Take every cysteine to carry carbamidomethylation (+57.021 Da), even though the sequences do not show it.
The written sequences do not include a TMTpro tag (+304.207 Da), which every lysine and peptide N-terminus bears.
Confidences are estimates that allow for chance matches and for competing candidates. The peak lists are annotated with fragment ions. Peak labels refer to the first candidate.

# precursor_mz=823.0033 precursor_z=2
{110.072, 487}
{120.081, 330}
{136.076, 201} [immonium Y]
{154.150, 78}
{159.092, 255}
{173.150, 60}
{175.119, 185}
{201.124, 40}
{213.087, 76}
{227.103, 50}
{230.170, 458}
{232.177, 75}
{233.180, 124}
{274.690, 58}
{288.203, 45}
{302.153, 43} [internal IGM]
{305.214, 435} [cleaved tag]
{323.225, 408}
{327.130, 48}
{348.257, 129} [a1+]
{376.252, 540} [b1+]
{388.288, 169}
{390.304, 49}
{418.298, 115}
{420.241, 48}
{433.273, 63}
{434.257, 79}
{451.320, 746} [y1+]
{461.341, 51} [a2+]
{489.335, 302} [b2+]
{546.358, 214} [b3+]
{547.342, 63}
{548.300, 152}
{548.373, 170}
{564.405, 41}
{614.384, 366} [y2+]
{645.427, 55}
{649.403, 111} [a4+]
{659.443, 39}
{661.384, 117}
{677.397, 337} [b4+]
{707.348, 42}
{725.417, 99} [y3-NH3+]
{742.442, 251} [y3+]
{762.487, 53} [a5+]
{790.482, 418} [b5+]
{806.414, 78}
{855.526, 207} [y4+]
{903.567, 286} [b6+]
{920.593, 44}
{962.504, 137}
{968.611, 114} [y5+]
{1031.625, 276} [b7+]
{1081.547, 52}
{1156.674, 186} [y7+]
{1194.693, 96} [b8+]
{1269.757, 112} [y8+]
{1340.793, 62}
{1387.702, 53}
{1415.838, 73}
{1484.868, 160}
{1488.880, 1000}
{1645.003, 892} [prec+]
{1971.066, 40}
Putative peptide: AIGMLLQYK (confidence 0.99)
Elemental formula: C64[13C]14H131N13[15N]4O18S
Calculated monoisotopic mass: 1643.9930 Da
Error: -0.6 ppm
Share of listed intensity explained: 53%
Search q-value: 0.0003
Protein: Zinc finger FYVE domain-containing protein 21 isoform X1 (ZFYVE21, A0A9F2QW36)
Residues: 197-205
Observed mass: 1643.992 Da
Residues whose order the peaks leave open: none

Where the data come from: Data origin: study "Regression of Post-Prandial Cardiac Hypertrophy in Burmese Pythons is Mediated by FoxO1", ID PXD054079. organism=Python bivittatus. The sample was digested using trypsin. Mass spectrometer: Q Exactive HF-X. Charge deconvolution was applied to those fragments whose charge was readable.